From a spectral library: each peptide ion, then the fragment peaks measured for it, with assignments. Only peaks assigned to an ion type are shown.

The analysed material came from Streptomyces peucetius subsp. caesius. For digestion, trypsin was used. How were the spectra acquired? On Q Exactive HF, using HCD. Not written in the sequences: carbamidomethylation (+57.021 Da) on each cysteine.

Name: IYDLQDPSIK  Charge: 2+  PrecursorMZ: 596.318
84.082 10 K-17 immonium
86.097 84 L/I immonium
129.102 20 y_1-18
130.086 7 y_1-17
136.076 100 Y immonium
147.113 16 y_1
201.124 8 internal-SI
242.150 4 internal-LQ
249.160 56 a_2
251.104 5 internal-YD-28
260.197 4 y_2
277.154 7 b_2
279.098 8 internal-YD
298.176 7 internal-PSI
347.232 7 y_3
392.183 22 b_3
426.270 10 y_4-18
444.282 87 y_4
559.309 7 y_5
687.373 7 y_6
800.449 11 y_7
915.479 33 y_8
1078.545 15 y_9
Estimated confidence: 0.99